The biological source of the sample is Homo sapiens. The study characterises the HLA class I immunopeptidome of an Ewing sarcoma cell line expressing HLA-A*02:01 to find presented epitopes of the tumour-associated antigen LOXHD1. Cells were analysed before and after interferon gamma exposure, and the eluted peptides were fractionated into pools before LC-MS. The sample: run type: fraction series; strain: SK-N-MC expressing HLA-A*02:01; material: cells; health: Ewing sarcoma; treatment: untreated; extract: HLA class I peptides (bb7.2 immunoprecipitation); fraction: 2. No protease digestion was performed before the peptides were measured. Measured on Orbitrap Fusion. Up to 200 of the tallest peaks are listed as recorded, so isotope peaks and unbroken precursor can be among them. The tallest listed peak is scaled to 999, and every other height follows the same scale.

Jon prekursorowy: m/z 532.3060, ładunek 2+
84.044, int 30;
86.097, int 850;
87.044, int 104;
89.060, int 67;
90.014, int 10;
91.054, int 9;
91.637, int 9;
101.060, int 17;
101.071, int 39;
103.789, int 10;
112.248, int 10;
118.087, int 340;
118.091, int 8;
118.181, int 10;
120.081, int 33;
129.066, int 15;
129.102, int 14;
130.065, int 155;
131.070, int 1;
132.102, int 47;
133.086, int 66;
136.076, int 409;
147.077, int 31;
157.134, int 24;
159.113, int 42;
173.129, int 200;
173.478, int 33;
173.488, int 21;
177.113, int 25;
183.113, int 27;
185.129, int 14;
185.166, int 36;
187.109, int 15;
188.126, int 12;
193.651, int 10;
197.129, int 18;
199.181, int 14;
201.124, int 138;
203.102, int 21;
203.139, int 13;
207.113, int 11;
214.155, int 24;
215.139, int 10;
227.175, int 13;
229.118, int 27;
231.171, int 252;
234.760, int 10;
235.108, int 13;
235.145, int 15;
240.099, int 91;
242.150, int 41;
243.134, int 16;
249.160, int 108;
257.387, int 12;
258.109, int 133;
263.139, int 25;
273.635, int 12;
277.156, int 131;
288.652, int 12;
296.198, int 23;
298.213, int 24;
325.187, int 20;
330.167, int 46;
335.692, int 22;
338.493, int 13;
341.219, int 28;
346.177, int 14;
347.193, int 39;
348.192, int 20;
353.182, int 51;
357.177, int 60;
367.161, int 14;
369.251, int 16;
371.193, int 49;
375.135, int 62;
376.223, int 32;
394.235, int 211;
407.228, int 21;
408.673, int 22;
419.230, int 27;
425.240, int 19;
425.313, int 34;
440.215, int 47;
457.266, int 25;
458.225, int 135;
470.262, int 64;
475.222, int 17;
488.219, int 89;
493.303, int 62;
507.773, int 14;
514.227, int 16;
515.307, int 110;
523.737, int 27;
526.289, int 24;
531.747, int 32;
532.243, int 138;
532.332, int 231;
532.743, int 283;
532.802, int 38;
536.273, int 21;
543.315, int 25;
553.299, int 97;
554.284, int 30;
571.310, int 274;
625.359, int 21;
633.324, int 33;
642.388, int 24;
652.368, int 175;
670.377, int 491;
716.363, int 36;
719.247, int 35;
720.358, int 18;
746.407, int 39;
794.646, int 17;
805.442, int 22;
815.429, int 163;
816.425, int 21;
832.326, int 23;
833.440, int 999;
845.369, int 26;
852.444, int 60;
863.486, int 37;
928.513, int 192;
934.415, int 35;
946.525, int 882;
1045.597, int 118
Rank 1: TVEQIVYLV (0.99)
Chemical formula: C50H82N10O15 | Precursor mass error: +1.3 ppm | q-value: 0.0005 | Taxon: Homo sapiens
Explained peaks:
118.09  y1 +V
231.17  y2 +L
394.24  y3 +Y
493.30  y4 +V
863.49  y7 +EQI
201.12  b2 +TV
330.17  b3 +E
458.23  b4 +Q
571.31  b5 +I
670.38  b6 +V
833.44  b7 +Y
946.53  b8 +L
376.22  y3-H2O
183.11  b2-H2O
440.22  b4-H2O
553.30  b5-H2O
554.28  b5-NH3
652.37  b6-H2O
815.43  b7-H2O
928.51  b8-H2O
173.13  a2
543.32  a5
642.39  a6
805.44  a7
214.16  int. QI-CO
229.12  int. VE
235.15  int. VY-CO
240.10  int. EQ-H2O
242.15  int. QI
249.16  int. YL-CO
258.11  int. EQ
263.14  int. VY
277.16  int. YL
341.22  int. QIV
353.18  int. EQI-H2O
357.18  int. VEQ
371.19  int. EQI
470.26  int. VEQI
84.04  E-H2O immonium
86.10  L/I immonium
101.07  Q immonium
136.08  Y immonium
816.43  b7-H2O iso1